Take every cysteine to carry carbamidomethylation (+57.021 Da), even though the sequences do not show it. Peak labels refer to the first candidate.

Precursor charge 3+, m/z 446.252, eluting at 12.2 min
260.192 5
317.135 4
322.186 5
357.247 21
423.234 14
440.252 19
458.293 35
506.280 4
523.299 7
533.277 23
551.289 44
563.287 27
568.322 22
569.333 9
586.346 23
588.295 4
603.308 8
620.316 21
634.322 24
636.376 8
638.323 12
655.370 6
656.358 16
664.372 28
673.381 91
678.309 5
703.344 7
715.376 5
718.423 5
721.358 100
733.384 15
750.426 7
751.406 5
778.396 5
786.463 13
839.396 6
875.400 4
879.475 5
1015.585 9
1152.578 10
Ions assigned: y2 at 260.192, b3 at 322.186, y3 at 357.247, b4 at 423.234, prec-H2O(3+) at 440.252, y4 at 458.293, b5-H2O at 533.277, b5 at 551.289, y5-NH3 at 569.333, y5 at 586.346, a6 at 636.376, y6-H2O at 655.370, y6-NH3 at 656.358, b6 at 664.372, y6 at 673.381, b7-H2O at 733.384, b7 at 751.406, y7 at 786.463, b8 at 879.475, y9 at 1015.585
Candidate: LAHTQISQTPLK (0.99)
Formula: C59H101N17O18
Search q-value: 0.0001
Measured neutral mass: 1335.734 Da
Order taken from the database: L1-H3, L11-K12

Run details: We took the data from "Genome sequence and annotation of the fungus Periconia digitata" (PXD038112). Sample organism: Periconia digitata. The peptides come from proteins digested with trypsin. Instrument used: timsTOF Pro.